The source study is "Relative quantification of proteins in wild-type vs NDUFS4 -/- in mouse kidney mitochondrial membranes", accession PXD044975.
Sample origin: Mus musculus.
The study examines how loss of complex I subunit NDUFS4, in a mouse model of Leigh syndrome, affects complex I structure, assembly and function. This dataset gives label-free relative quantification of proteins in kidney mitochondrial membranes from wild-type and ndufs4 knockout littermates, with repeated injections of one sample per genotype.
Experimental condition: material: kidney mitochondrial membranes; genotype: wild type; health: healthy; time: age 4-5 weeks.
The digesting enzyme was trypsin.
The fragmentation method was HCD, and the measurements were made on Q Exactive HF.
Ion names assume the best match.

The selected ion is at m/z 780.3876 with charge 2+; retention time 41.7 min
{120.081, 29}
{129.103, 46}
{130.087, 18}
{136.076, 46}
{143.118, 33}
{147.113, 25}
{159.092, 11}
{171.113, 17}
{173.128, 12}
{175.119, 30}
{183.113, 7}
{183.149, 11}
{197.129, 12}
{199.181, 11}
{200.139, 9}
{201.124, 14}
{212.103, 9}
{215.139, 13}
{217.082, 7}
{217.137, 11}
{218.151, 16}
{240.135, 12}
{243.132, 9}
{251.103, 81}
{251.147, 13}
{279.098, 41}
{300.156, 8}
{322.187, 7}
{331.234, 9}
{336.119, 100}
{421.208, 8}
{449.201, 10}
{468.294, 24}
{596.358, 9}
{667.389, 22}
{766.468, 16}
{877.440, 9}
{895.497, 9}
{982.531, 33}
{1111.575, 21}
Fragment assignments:
- y1 +K, 147.113
- y2 +A, 218.151
- y3 +L, 331.234
- y4 +H, 468.294
- y5 +Q, 596.358
- y6 +A, 667.389
- y8 +EV, 895.497
- y9 +S, 982.531
- y10 +E, 1111.575
- b2 +DY, 279.098
- b3 +G, 336.119
- b4 +L, 449.201
- y1-H2O, 129.103
- y1-NH3, 130.087
- y2-H2O, 200.139
- y2-NH3, 201.124
- a2, 251.103
- a4, 421.208
- int GL-CO, 143.118
- int GL, 171.113
- int LE-CO, 215.139
- int ES, 217.082
- int LE, 243.132
- int GLE, 300.156
- int HLA, 322.187
- imm Y, 136.076
Putative peptide: DYGLESEVAQHLAK (confidence 99%)
Chemical formula: C68H106N18O24
Theoretical neutral mass: 1558.7627 Da
Share of listed intensity explained: 77%
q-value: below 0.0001
Species: Mus musculus
Peptide ends: one end was not made by the enzyme
Residues the ladder does not order: D1-Y2, E7-V8